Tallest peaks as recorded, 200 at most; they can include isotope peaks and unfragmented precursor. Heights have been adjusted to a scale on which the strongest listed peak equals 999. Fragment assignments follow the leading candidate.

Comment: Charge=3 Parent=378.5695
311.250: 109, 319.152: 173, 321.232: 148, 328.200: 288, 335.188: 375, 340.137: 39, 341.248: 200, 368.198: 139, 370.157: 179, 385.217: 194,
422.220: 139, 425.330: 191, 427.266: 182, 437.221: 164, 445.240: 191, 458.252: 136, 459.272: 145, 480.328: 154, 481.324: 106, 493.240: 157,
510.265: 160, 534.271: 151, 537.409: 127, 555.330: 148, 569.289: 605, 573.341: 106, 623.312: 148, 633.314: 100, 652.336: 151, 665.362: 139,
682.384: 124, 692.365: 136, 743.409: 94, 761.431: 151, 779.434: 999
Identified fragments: y3 +TSK (335.188), y4 +S (422.220), y5 +F (569.289), y6 +L (682.384), y7 +P (779.434), y6-NH3 (665.362), y7-H2O (761.431), internal PLFS (445.240)
Proposed peptide: LIKPLFSTSK (confidence 99%)
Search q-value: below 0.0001
Protein: DoxX protein (SAMN05444388_10477, A0A1M5M9B8)
Protein's organism: Flavobacterium johnsoniae
Order taken from the database: L1-K3, T8-K10

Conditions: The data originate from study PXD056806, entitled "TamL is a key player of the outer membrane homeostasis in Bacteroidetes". The sample under study is from Flavobacterium johnsoniae. Experimental condition: medium: CYE medium. The digesting enzyme was trypsin. The mass spectrometer was timsTOF Pro.